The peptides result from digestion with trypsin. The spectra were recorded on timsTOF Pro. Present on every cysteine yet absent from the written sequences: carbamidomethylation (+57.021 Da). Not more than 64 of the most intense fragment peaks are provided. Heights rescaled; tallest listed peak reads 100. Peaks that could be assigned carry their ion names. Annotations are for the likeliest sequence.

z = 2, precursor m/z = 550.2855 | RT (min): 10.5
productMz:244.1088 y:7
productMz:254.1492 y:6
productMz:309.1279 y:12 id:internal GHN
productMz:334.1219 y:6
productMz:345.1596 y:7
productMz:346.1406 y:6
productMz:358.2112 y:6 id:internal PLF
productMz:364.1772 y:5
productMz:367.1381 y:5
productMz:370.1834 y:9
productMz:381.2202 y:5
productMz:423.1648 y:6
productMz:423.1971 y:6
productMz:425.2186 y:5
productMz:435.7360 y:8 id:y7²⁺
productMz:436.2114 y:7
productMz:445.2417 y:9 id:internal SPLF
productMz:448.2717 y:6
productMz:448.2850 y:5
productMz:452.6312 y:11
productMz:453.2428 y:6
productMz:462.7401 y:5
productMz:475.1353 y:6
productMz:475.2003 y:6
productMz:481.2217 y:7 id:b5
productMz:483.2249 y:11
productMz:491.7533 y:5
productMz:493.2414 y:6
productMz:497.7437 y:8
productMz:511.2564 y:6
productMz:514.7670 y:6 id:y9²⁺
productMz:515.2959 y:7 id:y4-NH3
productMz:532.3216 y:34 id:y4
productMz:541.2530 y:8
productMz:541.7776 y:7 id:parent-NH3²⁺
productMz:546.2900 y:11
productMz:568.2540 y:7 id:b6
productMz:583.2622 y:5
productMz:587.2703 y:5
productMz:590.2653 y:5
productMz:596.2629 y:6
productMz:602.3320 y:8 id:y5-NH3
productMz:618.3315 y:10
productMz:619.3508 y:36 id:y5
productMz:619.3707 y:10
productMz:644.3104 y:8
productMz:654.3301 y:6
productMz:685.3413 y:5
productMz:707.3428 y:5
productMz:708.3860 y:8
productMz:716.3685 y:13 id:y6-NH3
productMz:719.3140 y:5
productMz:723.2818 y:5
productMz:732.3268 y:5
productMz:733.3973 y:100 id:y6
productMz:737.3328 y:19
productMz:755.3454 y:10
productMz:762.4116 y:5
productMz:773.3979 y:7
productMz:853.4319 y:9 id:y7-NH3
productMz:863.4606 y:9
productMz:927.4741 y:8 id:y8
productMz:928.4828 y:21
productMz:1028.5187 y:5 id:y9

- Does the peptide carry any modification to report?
  The answer is no.

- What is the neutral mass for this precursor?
  Neutral mass: 1098.556 Da; formula: (m/z − 1.00728) × 2.

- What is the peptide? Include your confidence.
  ATGHNSPLFR - confident

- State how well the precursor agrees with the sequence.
  With a calculated m/z of 550.2858, the error comes to -0.5 ppm.

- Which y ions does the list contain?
  y4, y5, y6, y7, y8 and y9.

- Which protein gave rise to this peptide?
  chitinase (A0A8C7TWN4, Oncorhynchus mykiss), residues 208 to 217; it is shared, with other genes numbering 4.